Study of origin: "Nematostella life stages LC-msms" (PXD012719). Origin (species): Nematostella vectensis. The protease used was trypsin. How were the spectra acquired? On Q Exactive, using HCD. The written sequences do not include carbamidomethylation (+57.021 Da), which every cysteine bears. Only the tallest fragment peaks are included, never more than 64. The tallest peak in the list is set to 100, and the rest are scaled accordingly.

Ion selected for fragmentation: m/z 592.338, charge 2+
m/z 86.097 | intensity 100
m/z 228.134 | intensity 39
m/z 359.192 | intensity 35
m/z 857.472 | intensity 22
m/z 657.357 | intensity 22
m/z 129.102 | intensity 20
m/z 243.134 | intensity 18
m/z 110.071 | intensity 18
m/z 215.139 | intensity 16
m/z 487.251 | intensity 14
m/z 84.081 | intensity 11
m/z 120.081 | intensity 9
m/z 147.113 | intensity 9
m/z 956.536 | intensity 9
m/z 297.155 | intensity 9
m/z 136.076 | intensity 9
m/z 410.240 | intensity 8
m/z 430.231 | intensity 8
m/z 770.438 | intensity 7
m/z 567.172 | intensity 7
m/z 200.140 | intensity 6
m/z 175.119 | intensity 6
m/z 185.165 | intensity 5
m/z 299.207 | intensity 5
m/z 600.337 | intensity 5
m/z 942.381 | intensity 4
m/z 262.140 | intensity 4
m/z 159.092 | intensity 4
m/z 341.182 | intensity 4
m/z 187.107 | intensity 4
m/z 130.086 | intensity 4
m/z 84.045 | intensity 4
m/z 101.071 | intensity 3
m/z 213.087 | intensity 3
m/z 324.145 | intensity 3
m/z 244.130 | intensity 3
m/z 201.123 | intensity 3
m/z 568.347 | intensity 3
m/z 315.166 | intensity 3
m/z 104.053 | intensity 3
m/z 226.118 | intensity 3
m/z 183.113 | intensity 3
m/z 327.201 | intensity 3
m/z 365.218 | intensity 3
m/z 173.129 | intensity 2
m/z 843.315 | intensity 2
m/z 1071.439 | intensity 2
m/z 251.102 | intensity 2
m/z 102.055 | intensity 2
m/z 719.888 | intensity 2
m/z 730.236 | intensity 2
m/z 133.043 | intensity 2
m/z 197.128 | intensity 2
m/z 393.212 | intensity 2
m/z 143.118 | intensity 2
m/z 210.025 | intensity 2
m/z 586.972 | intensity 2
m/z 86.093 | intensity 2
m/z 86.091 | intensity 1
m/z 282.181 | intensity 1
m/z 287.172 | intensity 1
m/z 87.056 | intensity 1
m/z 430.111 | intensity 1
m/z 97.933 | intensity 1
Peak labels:
  147.11 y1
  262.14 y2
  359.19 y3
  430.23 y4
  487.25 y5
  600.34 y6
  657.36 y7
  770.44 y8
  857.47 y9
  956.54 y10
  228.13 b3
  327.20 b4
  129.10 y1-H2O
  130.09 y1-NH3
  244.13 y2-H2O
  341.18 y3-H2O
  87.06 a2
  200.14 a3
  299.21 a4
  173.13 SL-CO internal
  183.11 SL-H2O internal
  187.11 VS internal
  201.12 SL internal
  213.09 PD internal
  226.12 GAP internal
  84.08 immonium K-NH3
  86.10 immonium L/I
Peptide: GGIVSLGIGAPDK [confident, 99%]
PTMs: none | Theoretical neutral mass: 1182.6608 Da | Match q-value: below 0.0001 | Protein match: Aminotransferase class I/classII large domain-containing protein (NEMVEDRAFT_v1g171781, A7SL40) | Location: 14-26 | Organism: Nematostella vectensis | Stretches of unproven order: G1-I3